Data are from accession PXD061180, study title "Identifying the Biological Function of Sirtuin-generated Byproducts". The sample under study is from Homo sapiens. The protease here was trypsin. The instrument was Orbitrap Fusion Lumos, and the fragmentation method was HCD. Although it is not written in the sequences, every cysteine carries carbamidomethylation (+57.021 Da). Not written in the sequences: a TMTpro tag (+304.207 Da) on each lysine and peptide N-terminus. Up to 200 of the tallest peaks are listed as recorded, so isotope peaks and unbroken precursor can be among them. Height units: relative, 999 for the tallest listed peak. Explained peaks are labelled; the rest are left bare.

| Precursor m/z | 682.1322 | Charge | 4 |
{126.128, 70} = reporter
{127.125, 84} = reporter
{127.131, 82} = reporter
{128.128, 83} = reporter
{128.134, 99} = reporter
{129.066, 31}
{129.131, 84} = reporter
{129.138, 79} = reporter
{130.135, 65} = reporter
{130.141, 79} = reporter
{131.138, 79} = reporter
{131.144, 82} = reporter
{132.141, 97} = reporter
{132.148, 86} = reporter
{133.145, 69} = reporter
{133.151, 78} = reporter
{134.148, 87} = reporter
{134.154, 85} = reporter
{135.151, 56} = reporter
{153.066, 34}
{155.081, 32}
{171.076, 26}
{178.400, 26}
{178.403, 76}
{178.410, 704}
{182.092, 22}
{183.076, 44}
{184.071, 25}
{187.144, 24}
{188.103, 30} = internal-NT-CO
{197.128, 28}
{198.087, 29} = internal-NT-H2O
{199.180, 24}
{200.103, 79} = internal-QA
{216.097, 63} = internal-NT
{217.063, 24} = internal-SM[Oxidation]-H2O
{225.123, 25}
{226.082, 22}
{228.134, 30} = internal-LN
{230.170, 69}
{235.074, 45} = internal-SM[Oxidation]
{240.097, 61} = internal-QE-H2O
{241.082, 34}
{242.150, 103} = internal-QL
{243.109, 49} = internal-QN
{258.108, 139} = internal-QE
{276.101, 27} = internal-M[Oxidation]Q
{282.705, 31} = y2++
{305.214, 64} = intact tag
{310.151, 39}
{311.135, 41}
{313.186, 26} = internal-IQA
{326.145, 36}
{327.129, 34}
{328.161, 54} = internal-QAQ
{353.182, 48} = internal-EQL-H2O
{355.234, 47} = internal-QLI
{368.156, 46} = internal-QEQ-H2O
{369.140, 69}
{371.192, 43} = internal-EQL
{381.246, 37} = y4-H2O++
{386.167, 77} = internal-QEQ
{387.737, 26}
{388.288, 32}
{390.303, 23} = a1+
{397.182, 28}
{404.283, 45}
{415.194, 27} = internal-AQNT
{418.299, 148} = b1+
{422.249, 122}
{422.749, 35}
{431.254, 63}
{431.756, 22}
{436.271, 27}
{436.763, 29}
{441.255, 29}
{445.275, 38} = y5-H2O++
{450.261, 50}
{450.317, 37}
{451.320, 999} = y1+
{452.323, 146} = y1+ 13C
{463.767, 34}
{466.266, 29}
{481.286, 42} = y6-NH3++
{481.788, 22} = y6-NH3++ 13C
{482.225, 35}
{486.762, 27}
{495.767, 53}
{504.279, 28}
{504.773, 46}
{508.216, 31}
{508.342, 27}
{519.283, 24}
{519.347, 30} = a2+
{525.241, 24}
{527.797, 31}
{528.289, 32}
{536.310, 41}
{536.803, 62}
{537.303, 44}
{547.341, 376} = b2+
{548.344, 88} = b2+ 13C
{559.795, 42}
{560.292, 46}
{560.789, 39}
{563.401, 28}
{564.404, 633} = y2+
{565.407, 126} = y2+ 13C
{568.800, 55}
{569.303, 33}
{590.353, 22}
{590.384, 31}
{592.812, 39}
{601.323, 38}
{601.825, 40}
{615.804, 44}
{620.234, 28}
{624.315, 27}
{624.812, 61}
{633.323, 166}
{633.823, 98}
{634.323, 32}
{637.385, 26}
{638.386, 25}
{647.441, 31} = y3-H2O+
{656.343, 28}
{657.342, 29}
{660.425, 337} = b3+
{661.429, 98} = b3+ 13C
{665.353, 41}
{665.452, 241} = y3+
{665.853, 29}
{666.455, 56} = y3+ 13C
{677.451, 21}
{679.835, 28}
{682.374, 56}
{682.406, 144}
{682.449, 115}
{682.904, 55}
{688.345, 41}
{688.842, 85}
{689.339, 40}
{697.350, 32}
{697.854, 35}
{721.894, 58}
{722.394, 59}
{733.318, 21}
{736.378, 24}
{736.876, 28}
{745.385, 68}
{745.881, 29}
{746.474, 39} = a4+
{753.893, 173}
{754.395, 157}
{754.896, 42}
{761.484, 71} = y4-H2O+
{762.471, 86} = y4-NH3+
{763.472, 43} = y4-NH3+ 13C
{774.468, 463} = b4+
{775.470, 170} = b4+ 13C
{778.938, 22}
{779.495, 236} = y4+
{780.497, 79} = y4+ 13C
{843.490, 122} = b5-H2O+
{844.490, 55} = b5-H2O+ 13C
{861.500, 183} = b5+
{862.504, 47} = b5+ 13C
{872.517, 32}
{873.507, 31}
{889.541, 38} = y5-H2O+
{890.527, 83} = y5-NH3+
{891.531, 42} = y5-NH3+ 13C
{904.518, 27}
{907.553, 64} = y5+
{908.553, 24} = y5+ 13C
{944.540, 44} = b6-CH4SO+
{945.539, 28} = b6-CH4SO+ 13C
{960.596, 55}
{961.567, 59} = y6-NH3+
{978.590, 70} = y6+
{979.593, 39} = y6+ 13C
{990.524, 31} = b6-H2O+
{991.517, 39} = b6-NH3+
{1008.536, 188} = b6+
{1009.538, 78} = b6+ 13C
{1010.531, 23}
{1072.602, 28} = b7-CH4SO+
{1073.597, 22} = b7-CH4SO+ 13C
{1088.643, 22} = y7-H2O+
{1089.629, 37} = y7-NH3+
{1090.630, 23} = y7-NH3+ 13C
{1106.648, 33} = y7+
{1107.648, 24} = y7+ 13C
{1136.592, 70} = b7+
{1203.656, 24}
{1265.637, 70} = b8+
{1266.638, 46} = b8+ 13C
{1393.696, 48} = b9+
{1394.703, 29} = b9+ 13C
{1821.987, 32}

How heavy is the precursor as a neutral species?
2724.500 Da, i.e. (m/z − 1.00728) × 4.

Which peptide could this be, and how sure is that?
LELNSM[Oxidation]QEQLIQAQNTLK, 99%